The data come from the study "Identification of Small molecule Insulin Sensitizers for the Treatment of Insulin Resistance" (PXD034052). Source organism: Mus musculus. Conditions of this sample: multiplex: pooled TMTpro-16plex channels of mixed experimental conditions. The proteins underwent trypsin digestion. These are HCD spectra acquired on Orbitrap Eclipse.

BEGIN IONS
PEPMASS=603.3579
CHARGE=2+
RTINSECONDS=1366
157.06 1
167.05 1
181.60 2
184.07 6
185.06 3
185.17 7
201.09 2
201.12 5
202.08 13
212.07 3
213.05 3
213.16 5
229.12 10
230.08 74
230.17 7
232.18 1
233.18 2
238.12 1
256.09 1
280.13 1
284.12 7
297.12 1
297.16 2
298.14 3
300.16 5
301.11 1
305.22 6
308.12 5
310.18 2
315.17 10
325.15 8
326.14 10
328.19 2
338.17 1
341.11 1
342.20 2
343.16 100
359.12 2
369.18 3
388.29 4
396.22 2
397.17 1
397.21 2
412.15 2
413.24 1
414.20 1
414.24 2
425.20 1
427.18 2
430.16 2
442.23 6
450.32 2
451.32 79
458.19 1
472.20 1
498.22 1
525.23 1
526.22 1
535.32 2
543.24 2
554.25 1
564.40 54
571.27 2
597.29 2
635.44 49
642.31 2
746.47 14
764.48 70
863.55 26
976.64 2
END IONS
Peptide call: NDLVEALK(tmtpro)
Confidence in the match: 0.99
Mods: a TMTpro tag on K8; Formula: C47[13C]7H93N11[15N]2O17; Measured neutral mass: 1204.701 Da
Peaks accounted for: 343.16 [b3] | 451.32 [y1] | 230.08 [b2] | 764.48 [y4] | 564.40 [y2] | 635.44 [y3] | 863.55 [y5] | 746.47 [y4-H2O] | 202.08 [a2] | 315.17 [a3] | 326.14 [b3-NH3] | 229.12 [int DL] | 325.15 [b3-H2O] | 185.17 [int LV-CO] | 442.23 [b4] | 305.22 [tag ion] | 213.16 [int LV] | 201.12 [int DL-CO] | 300.16 [int VEA] | 212.07 [b2-H2O] | 213.05 [b2-NH3] | 342.20 [int LVE] | 571.27 [b5] | 328.19 [int DLV] | 201.09 [int EA] | 976.64 [y6] | 414.24 [a4] | 642.31 [b6] | 425.20 [b4-NH3] | 413.24 [int LVEA] | 554.25 [b5-NH3]